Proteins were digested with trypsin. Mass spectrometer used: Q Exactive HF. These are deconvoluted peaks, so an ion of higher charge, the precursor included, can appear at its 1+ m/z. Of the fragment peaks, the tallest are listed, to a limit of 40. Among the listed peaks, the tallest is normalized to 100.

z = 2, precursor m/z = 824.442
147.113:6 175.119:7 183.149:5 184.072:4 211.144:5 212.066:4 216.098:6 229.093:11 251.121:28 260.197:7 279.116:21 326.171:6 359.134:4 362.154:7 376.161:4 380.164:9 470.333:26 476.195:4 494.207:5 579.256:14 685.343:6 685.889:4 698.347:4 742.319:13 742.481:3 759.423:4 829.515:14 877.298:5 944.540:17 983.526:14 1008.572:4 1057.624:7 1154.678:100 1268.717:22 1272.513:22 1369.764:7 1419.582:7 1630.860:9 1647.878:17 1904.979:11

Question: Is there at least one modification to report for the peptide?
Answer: No, none.

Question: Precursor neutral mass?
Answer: 1646.869 Da, the result of (m/z minus 1.00728) times 2.

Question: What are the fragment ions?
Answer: 147.113 -> y1, 260.197 -> y2, 470.333 -> y4, 742.481 -> y7, 829.515 -> y8, 944.540 -> y9, 1057.624 -> y10, 1154.678 -> y11, 1268.717 -> y12, 1369.764 -> y13, 279.116 -> b2, 380.164 -> b3, 494.207 -> b4, 362.154 -> b3-H2O, 476.195 -> b4-H2O, 251.121 -> a2, 1647.878 -> prec, 183.149 -> int(PL-CO), 211.144 -> int(PL), 216.098 -> int(TN), 326.171 -> int(PLD)

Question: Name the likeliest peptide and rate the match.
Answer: MFTNPLDSSGKPLLK - 0.99

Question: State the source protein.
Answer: Cap-specific mRNA (nucleoside-2'-O-)-methyltransferase 1 (Cmtr1, Q9DBC3), residues 249 to 263.

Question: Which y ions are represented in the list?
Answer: y1, y2, y4, y7, y8, y9, y10, y11, y12 and y13.